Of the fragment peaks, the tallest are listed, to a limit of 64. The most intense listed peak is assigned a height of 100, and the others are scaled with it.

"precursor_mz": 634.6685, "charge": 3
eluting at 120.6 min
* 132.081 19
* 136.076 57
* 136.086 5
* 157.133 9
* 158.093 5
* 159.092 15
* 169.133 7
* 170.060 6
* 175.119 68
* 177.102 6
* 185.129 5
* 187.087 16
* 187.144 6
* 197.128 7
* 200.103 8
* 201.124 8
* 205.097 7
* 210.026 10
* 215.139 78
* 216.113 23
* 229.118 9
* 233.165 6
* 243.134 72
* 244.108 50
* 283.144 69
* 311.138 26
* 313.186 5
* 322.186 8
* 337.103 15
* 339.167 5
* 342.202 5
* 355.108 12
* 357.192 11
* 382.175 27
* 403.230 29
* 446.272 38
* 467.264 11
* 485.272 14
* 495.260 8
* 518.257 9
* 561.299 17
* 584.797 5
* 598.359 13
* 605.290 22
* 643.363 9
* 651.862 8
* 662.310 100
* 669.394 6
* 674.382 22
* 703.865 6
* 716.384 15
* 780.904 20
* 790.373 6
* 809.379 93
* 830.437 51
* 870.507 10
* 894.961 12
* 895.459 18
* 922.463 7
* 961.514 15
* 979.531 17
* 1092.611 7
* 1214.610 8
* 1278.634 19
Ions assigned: 175.12 -> y1 +R, 446.27 -> y4 +ASL, 561.30 -> y5 +D, 674.38 -> y6 +L, 870.51 -> y8 +PV, 651.86 -> y11^2 +ERF, 716.38 -> y12^2 +E, 780.90 -> y13^2 +E, 830.44 -> y14^2 +V, 894.96 -> y15^2 +E, 243.13 -> b2 +LE, 342.20 -> b3 +V, 158.09 -> y1-17, 215.14 -> a2, 895.46 -> y15^2 isotope
Matches:
1. LEVEEERFPVLDASLR (prob. 0.99)
Modifications: none
Elemental formula: C84H136N22O28
Calculated monoisotopic mass: 1900.9894 Da
Mass error: -3.0 ppm
From protein: Dehydrogenase-like protein (LtaPh_2510800, A0A640KNF0)
Organism: Leishmania tarentolae
Neutral mass: 1900.984 Da
Order not fixed by the main ion series: E6-F8, P9-V10, A13-L15
Further peaks fit a co-eluting peptide: FYAIKPASTIFGSDLDR/3 at m/z 634.33, with 311.14 -> b2, 382.18 -> b3, 403.23 -> y3, 495.26 -> b4, 518.26 -> y4, 605.29 -> y5, 662.31 -> y6, 809.38 -> y7, 922.46 -> y8, 979.53 -> b9, 1092.61 -> b10, 1278.63 -> y12

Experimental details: The study covers Leishmania tarentolae and Trypanosoma cruzi cruzi. The peptides result from digestion with trypsin. Instrument: Q Exactive (fragmentation by HCD).